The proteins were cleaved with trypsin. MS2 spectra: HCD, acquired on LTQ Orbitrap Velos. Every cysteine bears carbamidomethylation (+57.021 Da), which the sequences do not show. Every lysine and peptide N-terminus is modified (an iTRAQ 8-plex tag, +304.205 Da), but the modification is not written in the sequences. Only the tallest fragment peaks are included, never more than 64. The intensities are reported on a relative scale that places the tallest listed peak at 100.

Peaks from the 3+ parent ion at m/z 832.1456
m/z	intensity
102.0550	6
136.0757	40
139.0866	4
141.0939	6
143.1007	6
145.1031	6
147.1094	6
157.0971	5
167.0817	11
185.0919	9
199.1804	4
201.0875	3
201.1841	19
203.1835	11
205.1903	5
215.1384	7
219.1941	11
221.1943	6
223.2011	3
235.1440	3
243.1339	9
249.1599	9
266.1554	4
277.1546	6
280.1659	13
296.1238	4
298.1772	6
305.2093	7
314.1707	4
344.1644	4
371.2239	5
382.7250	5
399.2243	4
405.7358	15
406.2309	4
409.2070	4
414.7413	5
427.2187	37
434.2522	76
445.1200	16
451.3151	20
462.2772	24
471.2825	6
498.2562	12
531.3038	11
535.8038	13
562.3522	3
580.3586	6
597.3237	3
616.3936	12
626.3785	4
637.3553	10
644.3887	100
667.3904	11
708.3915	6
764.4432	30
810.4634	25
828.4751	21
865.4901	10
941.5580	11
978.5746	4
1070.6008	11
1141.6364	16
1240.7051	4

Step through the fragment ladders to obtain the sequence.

The precursor ion at m/z 832.1456 carries charge 3+, so its neutral mass is 2493.415 Da.

y series, C-terminal residue first, counted from water plus a proton (19.018):
y1 451.3151: +432.2973 = K(+304.21)
y2 580.3586: +129.0435 = E
y3 667.3904: +87.0318 = S
y4 764.4432: +97.0528 = P
y5 865.4901: +101.0469 = T
y6 978.5746: +113.0845 = L/I
From the final y ion to the whole peptide (MH+): 1515.85 = an unresolved gap

b ions in order from the N-terminus, measured from a proton (1.007):
b1 434.2522: +433.2449 = E with the terminal +304.21
b2 531.3038: +97.0516 = P
b3 644.3887: +113.0849 = L/I
b5 828.4751: +184.0864 = a gap consistent with P + S
b6 941.5580: +113.0829 = L/I
b7 1070.6008: +129.0428 = E
b8 1141.6364: +71.0356 = A
b9 1240.7051: +99.0687 = V

Given the precursor mass, the b ion at 1240.7051 and the y ion at 978.5746 break bonds that are 276.15 apart: a gap consistent with L/I + Y

That gives EPL[184.0864]LEAV[276.15]LTPSEK; these steps do not settle the rest. Any L could be I.

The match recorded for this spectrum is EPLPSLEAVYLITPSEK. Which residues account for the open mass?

- PS: calculated 184.085, observed 184.0864
- YL: calculated 276.147, observed 276.15
Whole peptide: calculated 2493.419 Da, measured 2493.415.

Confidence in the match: secure
Assigned peaks: 102.0550 is Imm-E; 136.0757 is Imm-Y; 157.0971 is internal-PS-28; 167.0817 is internal-PS-18; 185.0919 is internal-PS; 201.0875 is internal-EA; 215.1384 is internal-IT; 243.1339 is internal-LE; 249.1599 is internal-YL-28; 277.1546 is internal-YL; 280.1659 is internal-LPS-18; 298.1772 is internal-LPS; 305.2093 is intact tag; 314.1707 is internal-LEA; 382.7250 is y4^2; 399.2243 is internal-ITPS; 427.2187 is internal-PSLE; 434.2522 is b1; 451.3151 is y1; 498.2562 is internal-PSLEA; 531.3038 is b2; 562.3522 is y2-18; 580.3586 is y2; 597.3237 is internal-PSLEAV; 616.3936 is a3; 626.3785 is b3-18; 637.3553 is internal-PLPSLE; 644.3887 is b3; 667.3904 is y3; 764.4432 is y4; 810.4634 is b5-18; 828.4751 is b5; 865.4901 is y5; 941.5580 is b6; 978.5746 is y6; 1070.6008 is b7; 1141.6364 is b8; 1240.7051 is b9